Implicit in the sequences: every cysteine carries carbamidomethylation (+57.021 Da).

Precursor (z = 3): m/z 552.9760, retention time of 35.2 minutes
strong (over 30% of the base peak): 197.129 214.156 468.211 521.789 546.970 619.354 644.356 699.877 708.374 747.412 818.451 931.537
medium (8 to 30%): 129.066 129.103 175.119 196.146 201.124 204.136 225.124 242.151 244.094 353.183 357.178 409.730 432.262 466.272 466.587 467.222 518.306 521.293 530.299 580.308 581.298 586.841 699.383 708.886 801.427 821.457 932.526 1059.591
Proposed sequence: QIQDLQIAQTSKQR - 99%
Mods: none | Monoisotopic mass: 1655.8955 Da | Intensity explained: 74% | Neutral mass: 1655.906 Da
Ion assignments: y1 (175.119) | a2 (214.156) | b2-17 (225.124) | b2 (242.151) | internal QD (244.094) | b3-17 (353.183) | internal IQD (357.178) | y7^2 (409.730) | y8^2 (466.272) | b4-18 (467.222) | b4-17 (468.211) | y4 (518.306) | y9-18^2 (521.293) | y9-17^2 (521.789) | y9^2 (530.299) | precursor-18^3 (546.970) | b5-18 (580.308) | b5-17 (581.298) | y10^2 (586.841) | y5 (619.354) | y11^2 (644.356) | y12-18^2 (699.383) | y12-17^2 (699.877) | y6 (747.412) | y7-17 (801.427) | y7 (818.451) | b7-18 (821.457) | y8 (931.537) | y9 (1059.591)

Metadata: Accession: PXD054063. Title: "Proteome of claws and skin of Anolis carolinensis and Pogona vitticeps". The study's record names Anolis carolinensis and Pogona vitticeps. Tissue lysed in urea/thiourea/CHAPSO/DTT at 70 °C, homogenized, reduced, alkylated, SP3 bead cleanup, trypsin/LysC digestion, SPE; nano-LC Ultimate 3000 with Orbitrap Exploris 480 and FAIMS. Conditions of this sample: material: back skin. Enzyme used for proteolysis: trypsin. Fragmentation by HCD; spectra measured on Orbitrap Exploris 480.